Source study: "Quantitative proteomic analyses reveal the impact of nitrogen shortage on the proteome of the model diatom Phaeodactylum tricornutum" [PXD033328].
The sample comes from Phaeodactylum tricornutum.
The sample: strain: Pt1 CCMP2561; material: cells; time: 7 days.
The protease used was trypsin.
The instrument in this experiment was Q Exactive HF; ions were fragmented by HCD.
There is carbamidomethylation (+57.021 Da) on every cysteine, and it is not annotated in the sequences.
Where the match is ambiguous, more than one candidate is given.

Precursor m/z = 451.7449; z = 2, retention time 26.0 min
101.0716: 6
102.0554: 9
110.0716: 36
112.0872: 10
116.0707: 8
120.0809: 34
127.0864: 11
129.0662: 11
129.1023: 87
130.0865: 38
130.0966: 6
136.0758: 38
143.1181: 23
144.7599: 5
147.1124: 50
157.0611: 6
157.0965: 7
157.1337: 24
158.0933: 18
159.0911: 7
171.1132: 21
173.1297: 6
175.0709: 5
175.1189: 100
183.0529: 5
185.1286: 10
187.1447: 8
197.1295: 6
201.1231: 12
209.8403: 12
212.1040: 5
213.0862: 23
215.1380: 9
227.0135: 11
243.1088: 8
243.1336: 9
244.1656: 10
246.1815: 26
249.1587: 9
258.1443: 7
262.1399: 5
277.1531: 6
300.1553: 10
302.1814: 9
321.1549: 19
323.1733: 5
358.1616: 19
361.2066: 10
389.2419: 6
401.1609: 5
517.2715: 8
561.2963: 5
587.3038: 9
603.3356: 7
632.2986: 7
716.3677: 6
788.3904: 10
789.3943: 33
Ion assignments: {"129.10": "y1-H2O", "147.11": "y1", "130.09": "y1-NH3", "789.39": "y7", "246.18": "y2", "143.12": "a2", "171.11": "b2", "358.16": "int. LED", "300.16": "b3", "361.21": "y3", "102.06": "imm(E)", "603.34": "y5"}
Candidates:
* LGELEDVK: secure
Modifications: none | Molecular formula: C39H67N9O15 | Precursor error: -0.5 ppm | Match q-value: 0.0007 | From protein: Isocitrate dehydrogenase (NADP(+)) (PHATRDRAFT_45017, B7FVA8) | Taxon: Phaeodactylum tricornutum | Measured neutral mass: 901.475 Da | Order taken from the database: L4-E5